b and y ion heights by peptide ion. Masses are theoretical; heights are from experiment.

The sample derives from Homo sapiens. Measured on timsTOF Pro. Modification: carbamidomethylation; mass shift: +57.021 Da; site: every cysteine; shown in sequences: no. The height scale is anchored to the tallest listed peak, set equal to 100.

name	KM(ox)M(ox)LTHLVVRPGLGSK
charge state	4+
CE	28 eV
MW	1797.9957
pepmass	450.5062
mass/charge  norm. int.   label
456.785      100.0        y9++
513.327      76.2         y10++
404.250      65.3         y4
291.166      60.4         y3
558.325      59.4         y6
461.272      58.4         y5
581.856      58.4         y11++
688.922      47.5         y13++
637.305      44.6         b5
698.384      42.6         b12++
714.426      42.6         y7
1025.647     41.6         y10
423.173      34.6         b3
813.494      33.7         y8
774.364      27.7         b6
912.562      23.8         y9

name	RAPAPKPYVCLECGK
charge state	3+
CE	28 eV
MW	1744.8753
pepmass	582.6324
mass/charge  norm. int.   label
621.383      100.0        b6
563.257      87.0         y9++
490.787      69.6         b9++
396.235      65.9         b4
441.253      65.2         b8++
865.391      64.5         y7
1028.454     63.0         y8
766.322      56.5         y6
359.722      52.9         b7++
364.165      43.5         y3
691.866      42.7         b12++
980.568      42.0         b9
675.831      38.4         y11++
570.803      36.2         b10++
325.198      34.1         b3
795.394      32.6         y14++
493.288      31.9         b5
881.499      29.0         b8
606.292      26.1         y5
1125.507     18.1         y9
493.208      16.7         y4
1253.602     15.9         y10

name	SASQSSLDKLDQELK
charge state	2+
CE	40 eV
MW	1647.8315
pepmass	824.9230
mass/charge  norm. int.   label
260.197      100.0        y2
461.199      92.9         b5
389.239      85.9         y3
776.342      84.7         b8
1017.521     70.6         b10
988.531      68.2         y8
1260.607     62.4         b12
661.315      58.8         b7
632.325      55.3         y5
1132.548     52.9         b11
517.298      50.6         y4
1389.649     44.7         b13
873.504      38.8         y7
745.409      35.3         y6
904.437      29.4         b9
1403.738     27.1         y12
548.231      11.8         b6
1101.615     11.8         y9
1275.679     11.8         y11

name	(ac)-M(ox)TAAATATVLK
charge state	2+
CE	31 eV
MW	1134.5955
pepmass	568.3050
mass/charge  norm. int.   label
504.212      100.0        b5
531.350      98.9         y5
260.197      81.7         y2
632.398      76.4         y6
777.345      58.1         b8
460.313      51.6         y4
605.260      50.5         b6
989.497      46.2         b10
359.265      39.8         y3
876.413      22.6         b9

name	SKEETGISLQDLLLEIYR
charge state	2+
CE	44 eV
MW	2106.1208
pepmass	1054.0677
mass/charge  norm. int.   label
474.219      100.0        b4
345.177      95.8         b3
632.289      92.5         b6
693.393      80.9         y5
580.309      63.8         y4
575.267      59.6         b5
832.405      59.6         b8
919.561      54.2         y7
338.182      47.9         y2
1073.547     46.8         b10
806.477      45.8         y6
945.489      45.8         b9
451.266      44.7         y3
1034.588     42.6         y8
745.373      40.4         b7
1188.574     36.2         b11
1162.647     25.5         y9
1362.763     10.6         y11

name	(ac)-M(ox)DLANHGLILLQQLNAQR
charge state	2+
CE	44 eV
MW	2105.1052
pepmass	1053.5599
mass/charge  norm. int.   label
1196.711     100.0        y10
1136.577     93.2         b10
1083.627     88.1         y9
601.342      81.3         y5
970.543      74.6         y8
740.303      72.9         b6
857.459      66.1         y7
489.201      54.2         b4
729.400      42.4         y6
910.409      40.7         b8

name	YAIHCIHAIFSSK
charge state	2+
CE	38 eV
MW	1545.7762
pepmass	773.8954
mass/charge  norm. int.   label
468.245      100.0        y4
652.366      91.8         y6
234.145      86.7         y2
321.177      69.4         y3
581.329      59.2         y5
966.461      58.2         b8
485.251      55.1         b4
789.425      52.1         y7
1062.540     50.0         y9
758.365      39.8         b6
895.424      29.6         b7
645.281      25.5         b5

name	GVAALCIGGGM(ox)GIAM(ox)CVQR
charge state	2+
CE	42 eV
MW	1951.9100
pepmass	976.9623
mass/charge  norm. int.   label
303.178      100.0        y2
299.171      96.5         b4
780.349      95.4         y6
1211.533     88.5         y11
1060.491     83.9         b12
562.277      82.8         y4
228.134      80.5         b3
685.370      78.2         b7
572.286      70.1         b6
412.255      67.8         b5
856.435      59.8         b10
402.246      52.9         y3
950.455      52.9         y8
799.413      51.7         b9
1381.639     51.7         y13
1173.575     48.3         b13
1541.669     48.3         y14
709.312      34.5         y5
742.392      31.0         b8
1097.490     27.6         y9
1244.613     26.4         b14
1268.554     24.1         y12
1551.679     13.8         b16
1003.470     11.5         b11
1154.511     11.5         y10

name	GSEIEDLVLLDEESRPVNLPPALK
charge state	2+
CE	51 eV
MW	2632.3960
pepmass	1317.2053
mass/charge  norm. int.   label
525.340      100.0        y5
956.494      77.3         b9
428.287      55.7         y4
744.341      46.4         b7
948.588      45.4         y9
387.187      43.3         b4
516.230      41.2         b5
631.257      35.1         b6
752.466      28.9         y7
843.409      27.8         b8
1313.647     27.8         b12
638.424      25.8         y6

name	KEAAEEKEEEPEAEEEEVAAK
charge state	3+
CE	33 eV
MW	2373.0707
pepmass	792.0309
mass/charge  norm. int.   label
1058.974     100.0        y19++
635.794      98.9         b11++
289.187      90.9         y3
800.355      86.4         b14++
393.703      73.9         b7++
1123.495     73.9         y20++
587.267      63.6         b10++
1078.971     55.7         b19++
1173.527     50.0         b10
915.442      46.6         b8
400.219      45.5         b4
601.283      45.5         y11++
975.463      44.3         y9
529.262      36.4         b5
1201.558     23.9         y11
658.304      11.4         b6

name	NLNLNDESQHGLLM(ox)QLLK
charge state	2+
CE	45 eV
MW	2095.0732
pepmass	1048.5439
mass/charge  norm. int.   label
1028.464     100.0        b9
373.281      85.5         y3
260.197      74.2         y2
1196.682     71.1         y10
342.177      70.1         b3
569.304      68.0         b5
684.331      59.8         b6
1222.545     59.8         b11
455.261      58.7         b4
1448.713     55.7         b13
761.459      38.1         y6
1068.623     33.0         y9
648.375      30.9         y5
813.374      28.9         b7
1412.757     27.8         y12
900.406      26.8         b8
1527.784     25.8         y13
1165.523     23.7         b10
931.565      22.7         y8
874.543      21.7         y7
501.340      11.3         y4

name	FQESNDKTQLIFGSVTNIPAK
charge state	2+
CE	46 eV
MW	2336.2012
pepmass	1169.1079
mass/charge  norm. int.   label
492.209      100.0        b4
643.377      74.4         y6
606.252      69.8         b5
1033.568     68.6         y10
315.203      45.3         y3
1146.652     36.0         y11
1191.564     30.2         b10
849.374      29.1         b7
1304.648     25.6         b11
886.499      16.3         y9
829.478      11.6         y8